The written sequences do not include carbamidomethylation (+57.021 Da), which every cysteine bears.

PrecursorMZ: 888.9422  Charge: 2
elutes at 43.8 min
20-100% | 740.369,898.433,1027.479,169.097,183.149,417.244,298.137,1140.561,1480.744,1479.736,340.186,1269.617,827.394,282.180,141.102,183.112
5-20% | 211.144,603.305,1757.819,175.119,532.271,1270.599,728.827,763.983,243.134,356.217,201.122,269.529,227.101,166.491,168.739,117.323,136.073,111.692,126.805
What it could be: {"PAEPIEIEASHADIER": "very strong"}
Elemental formula: C76H121N21O28
Mass error: +0.5 ppm
Matched intensity: 84%
Cleavages seen: 12 of 15
Taxon: Homo sapiens
Precursor neutral mass: 1775.870 Da
Interpreted peaks: y6 (740.369); y8 (898.433); y9 (1027.479); b2 (169.097); int(PI-CO) (183.149); y3 (417.244); b3 (298.137); y10 (1140.561); y13 isotope (1480.744); y13 (1479.736); int(EPI) (340.186); y11 (1269.617); y7 (827.394); a2 (141.102); int(PI) (211.144); y5 (603.305); y1 (175.119); y4 (532.271); int(IE) (243.134); int(IEI) (356.217); int(EP) (227.101)

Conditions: Material from Homo sapiens was analysed. The data were collected using HCD fragmentation.